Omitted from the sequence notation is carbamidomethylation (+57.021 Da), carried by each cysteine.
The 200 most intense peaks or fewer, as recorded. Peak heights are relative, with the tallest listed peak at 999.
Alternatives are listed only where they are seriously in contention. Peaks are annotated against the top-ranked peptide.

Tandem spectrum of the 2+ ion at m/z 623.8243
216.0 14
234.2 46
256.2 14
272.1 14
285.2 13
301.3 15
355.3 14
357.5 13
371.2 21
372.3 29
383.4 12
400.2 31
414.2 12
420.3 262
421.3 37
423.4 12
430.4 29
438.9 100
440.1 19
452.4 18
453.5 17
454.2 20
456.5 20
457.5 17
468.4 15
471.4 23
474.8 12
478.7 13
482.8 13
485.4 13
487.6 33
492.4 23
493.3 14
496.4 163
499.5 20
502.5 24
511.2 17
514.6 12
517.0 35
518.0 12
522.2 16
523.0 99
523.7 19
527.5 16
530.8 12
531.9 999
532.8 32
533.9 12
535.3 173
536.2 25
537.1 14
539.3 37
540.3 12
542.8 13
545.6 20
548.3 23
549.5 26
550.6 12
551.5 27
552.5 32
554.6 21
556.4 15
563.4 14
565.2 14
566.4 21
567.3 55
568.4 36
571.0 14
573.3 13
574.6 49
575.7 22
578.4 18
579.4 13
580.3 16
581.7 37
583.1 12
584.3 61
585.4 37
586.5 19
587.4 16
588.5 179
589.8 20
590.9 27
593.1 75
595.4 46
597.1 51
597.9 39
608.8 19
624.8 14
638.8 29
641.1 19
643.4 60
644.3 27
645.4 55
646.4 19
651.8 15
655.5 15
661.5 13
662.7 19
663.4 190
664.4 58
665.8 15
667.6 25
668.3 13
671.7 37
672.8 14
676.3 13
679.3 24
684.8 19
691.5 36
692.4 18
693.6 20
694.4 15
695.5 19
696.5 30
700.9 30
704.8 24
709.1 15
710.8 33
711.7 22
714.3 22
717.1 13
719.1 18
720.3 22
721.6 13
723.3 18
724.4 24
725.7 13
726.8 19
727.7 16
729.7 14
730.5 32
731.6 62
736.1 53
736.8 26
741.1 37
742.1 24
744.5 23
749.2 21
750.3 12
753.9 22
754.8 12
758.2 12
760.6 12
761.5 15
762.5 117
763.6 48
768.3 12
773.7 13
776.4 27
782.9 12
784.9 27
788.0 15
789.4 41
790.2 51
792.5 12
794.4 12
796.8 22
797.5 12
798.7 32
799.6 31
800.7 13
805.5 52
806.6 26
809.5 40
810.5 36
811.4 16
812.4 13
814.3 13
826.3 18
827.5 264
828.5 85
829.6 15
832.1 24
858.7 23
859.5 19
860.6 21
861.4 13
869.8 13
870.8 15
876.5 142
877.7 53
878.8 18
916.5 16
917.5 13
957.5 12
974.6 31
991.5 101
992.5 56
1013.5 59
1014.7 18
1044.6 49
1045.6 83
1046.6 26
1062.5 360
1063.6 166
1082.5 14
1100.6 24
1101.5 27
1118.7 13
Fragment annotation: 234.2 y2 | 420.3 y3 | 535.3 y4 | 663.4 y5 | 762.5 y6 | 876.5 y7 | 438.9 y7(2+) | 991.5 y8 | 496.4 y8(2+) | 1062.5 y9 | 531.9 y9(2+) | 588.5 y10(2+) | 371.2 b4 | 584.3 b6 | 827.5 b8 | 1013.5 b9 | 1100.6 b10 | 645.4 y5-18 | 974.6 y8-17 | 1044.6 y9-18 | 1045.6 y9-17 | 523.0 y9-18(2+) | 566.4 b6-18 | 567.3 b6-17 | 809.5 b8-18 | 421.3 y3+i | 536.2 y4+i | 646.4 y5-18+i | 664.4 y5+i | 763.6 y6+i | 828.5 b8+i | 877.7 y7+i | 992.5 y8+i | 1014.7 b9+i | 1046.6 y9-17+i | 1063.6 y9+i
Candidates, best first:
  AIADNVKDWSK (high)
Modifications: none
Molecular formula: C55H87N15O18
Calculated mass: 1245.6354 Da
Precursor mass error: -1.0 ppm
Explained intensity: 55%
Cleavages seen: 10 of 10
Protein: Triosephosphate isomerase (TPI1, P00940)
Location: 149-159
Organism: Gallus gallus
Precursor neutral mass: 1245.634 Da
Residues the ladder does not order: none

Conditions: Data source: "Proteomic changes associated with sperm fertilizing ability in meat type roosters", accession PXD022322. The specimen is from Gallus gallus. Protease used: trypsin. The spectra were recorded on LTQ Orbitrap Velos. Fragment tolerance: 0.5 m/z.